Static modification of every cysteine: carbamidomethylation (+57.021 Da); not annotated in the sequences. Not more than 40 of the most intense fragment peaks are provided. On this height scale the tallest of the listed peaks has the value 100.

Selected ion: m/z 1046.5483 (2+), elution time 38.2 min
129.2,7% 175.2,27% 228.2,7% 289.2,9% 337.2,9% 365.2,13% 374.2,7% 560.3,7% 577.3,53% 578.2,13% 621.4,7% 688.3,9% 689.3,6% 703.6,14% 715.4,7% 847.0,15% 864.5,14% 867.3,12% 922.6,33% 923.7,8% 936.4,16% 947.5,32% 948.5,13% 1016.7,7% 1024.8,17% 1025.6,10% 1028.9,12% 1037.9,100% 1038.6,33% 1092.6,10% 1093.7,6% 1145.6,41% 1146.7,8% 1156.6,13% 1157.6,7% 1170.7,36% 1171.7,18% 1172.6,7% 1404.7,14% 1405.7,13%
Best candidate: RAHPDLAADTATGQIVGVSGR
Certainty: 90%
Modified residues: none | Monoisotopic mass: 2091.0821 Da | Mass error: -0.0 ppm | Backbone bonds with an ion: 6 of 20 | Observed mass: 2091.082 Da | Stretches of unproven order: R1-A2, P4-D5, L6-D9, T10-Q14, I15-G20
Ions assigned: a1 (129.2); y1 (175.2); b2 (228.2); a3 (337.2); b3 (365.2); b5-NH3 (560.3); b5 (577.3); b5 iso1 (578.2); b14²⁺ (703.6); y18²⁺ (864.5); b9 (947.5); b9 iso1 (948.5); parent-H2O²⁺ (1037.9); y12 (1145.6); y12 iso1 (1146.7)

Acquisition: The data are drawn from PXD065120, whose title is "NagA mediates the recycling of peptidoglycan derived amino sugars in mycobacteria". Organism: Mycolicibacterium smegmatis. Recorded for this sample: material: whole cells; medium: Middlebrook 7H9; time: mid-exponential phase (OD600 0.8); genotype: wild type. The digesting enzyme was trypsin. Instrument for these spectra: Orbitrap Fusion. Expect fragment mass errors of up to 0.5 m/z.